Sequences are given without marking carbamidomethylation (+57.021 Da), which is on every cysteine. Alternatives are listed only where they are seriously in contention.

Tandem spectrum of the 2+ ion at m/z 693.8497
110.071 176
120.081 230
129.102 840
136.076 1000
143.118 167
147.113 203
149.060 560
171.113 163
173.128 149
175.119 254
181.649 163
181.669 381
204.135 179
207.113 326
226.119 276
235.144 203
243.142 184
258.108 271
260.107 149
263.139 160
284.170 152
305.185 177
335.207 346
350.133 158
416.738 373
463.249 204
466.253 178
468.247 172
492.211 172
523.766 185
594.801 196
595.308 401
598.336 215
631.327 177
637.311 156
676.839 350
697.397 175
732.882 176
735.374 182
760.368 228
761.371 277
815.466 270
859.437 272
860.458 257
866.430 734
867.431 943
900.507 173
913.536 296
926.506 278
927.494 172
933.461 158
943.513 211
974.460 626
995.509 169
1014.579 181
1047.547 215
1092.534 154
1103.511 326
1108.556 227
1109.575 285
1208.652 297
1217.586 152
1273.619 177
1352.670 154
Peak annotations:
m/z 110.07: immonium H
m/z 120.08: immonium F
m/z 129.10: y1-H2O
m/z 143.12: a2
m/z 147.11: y1
m/z 171.11: b2
m/z 284.17: y2
m/z 631.33: y5
m/z 637.31: y11^2+
m/z 760.37: y6
m/z 859.44: y7
m/z 867.43: b8-H2O
m/z 974.46: y8
m/z 1103.51: b10
m/z 1273.62: y11
Peptide call: IGLEDVEEAFHK (prob. 0.99)
Share of listed intensity explained: 28%
Bond coverage: 8 of 11
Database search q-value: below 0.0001
Protein: S-nitrosomycothiol reductase MscR (mscR, O53533)
Position in protein: 337-348
Taxon: Mycobacterium tuberculosis
Observed mass: 1385.685 Da
Residues whose order the peaks leave open: L3-E4, E8-F10
Further peaks fit a co-eluting peptide: SRKPEVYADAAYVIVNKPATEYTGK [z=4] - y2 204.14, y3 305.19, y4 468.25, b5 598.34, y8 866.43

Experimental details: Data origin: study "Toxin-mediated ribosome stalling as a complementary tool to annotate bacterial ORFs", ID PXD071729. Organism of origin: Mycobacterium tuberculosis H37Rv. Proteins were cut into peptides with trypsin. Instrument = Orbitrap Eclipse.